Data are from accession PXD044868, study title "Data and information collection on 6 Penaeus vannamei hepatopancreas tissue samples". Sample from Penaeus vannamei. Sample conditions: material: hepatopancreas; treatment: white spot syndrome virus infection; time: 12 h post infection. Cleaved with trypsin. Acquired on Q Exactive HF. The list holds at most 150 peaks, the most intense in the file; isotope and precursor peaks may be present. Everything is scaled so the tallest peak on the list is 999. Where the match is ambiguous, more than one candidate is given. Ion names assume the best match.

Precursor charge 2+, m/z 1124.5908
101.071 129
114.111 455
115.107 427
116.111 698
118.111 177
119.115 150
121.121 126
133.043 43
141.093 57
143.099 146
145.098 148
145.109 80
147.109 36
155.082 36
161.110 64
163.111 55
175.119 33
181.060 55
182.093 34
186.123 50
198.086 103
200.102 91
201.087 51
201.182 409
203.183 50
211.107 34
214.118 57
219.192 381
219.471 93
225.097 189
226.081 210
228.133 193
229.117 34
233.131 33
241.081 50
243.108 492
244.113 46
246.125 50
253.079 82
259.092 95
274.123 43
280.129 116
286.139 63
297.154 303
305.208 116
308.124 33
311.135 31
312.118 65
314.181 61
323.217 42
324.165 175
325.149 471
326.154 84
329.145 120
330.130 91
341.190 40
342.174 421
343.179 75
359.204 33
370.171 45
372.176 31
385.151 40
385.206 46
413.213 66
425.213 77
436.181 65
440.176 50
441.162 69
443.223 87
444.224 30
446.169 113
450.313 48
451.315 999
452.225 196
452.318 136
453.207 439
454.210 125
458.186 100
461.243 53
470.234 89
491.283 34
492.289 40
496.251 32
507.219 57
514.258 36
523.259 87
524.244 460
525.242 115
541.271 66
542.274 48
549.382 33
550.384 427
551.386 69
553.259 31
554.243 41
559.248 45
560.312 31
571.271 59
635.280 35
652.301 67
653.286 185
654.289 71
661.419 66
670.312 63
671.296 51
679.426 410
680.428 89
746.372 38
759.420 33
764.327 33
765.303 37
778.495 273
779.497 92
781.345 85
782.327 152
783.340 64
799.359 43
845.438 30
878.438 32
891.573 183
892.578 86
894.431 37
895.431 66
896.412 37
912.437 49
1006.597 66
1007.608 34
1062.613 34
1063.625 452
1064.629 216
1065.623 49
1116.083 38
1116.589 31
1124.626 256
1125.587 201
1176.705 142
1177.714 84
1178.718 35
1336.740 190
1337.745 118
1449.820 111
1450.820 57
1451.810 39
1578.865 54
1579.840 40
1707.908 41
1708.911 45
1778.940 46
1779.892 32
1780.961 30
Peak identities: 451.315 is y1, 550.384 is y2, 679.426 is y3, 778.495 is y4, 891.573 is y5, 1006.597 is y6, 1063.625 is y7, 1176.705 is y8, 1336.740 is y9, 1449.820 is y10, 1578.865 is y11, 1707.908 is y12, 1778.940 is y13, 243.108 is b2, 342.174 is b3, 470.234 is b4, 541.271 is b5, 670.312 is b6, 799.359 is b7, 912.437 is b8, 661.419 is y3-H2O, 225.097 is b2-H2O, 226.081 is b2-NH3, 324.165 is b3-H2O, 325.149 is b3-NH3, 452.225 is b4-H2O, 453.207 is b4-NH3, 523.259 is b5-H2O, 524.244 is b5-NH3, 652.301 is b6-H2O, 653.286 is b6-NH3, 781.345 is b7-H2O, 782.327 is b7-NH3, 894.431 is b8-H2O, 101.071 is a1, 314.181 is a3, 1116.083 is prec-NH3^2, 186.123 is int. NV-CO, 200.102 is int. QA, 201.087 is int. AE, 214.118 is int. NV, 228.133 is int. VQ, 229.117 is int. DI, 241.081 is int. EE-H2O, 246.125 is int. LC[+57.0215]-CO, 259.092 is int. EE, 274.123 is int. LC[+57.0215], 286.139 is int. IGD, 311.135 is int. QAE-H2O, 312.118 is int. AEE-H2O, 329.145 is int. QAE, 330.130 is int. AEE, 372.176 is int. EEL, 385.206 is int. GDIV, 413.213 is int. NVQA, 444.224 is int. LC[+57.0215]IG, 446.169 is int. C[+57.0215]IGD, 458.186 is int. QAEE, 133.043 is imm(C(cam)), 114.111 is tag reporter, 115.107 is tag reporter, 116.111 is tag reporter, 118.111 is tag reporter, 119.115 is tag reporter, 121.121 is tag reporter, 244.113 is b2+i, 326.154 is b3-NH3+i, 343.179 is b3+i, 452.318 is y1+i, 454.210 is b4-NH3+i, 525.242 is b5-NH3+i, 542.274 is b5+i, 551.386 is y2+i, 654.289 is b6-NH3+i, 680.428 is y3+i, 779.497 is y4+i, 892.578 is y5+i, 1007.608 is y6+i, 1064.629 is y7+i, 1065.623 is y7+2i, 1116.589 is prec-NH3^2+i, 1177.714 is y8+i, 1178.718 is y8+2i, 1337.745 is y9+i, 1450.820 is y10+i, 1708.911 is y12+i
Call: QNVQAEELC[+57.0215]IGDIVEVK[+304.2054] (confidence 99%)
Elemental formula: C89[13C]7H162N25[15N]O33S; Calculated monoisotopic mass: 2247.1724 Da; Mass error: -2.4 ppm; Explained intensity: 73%; Bonds covered: 15 of 16; Measured neutral mass: 2247.167 Da; Stretches of unproven order: Q1-N2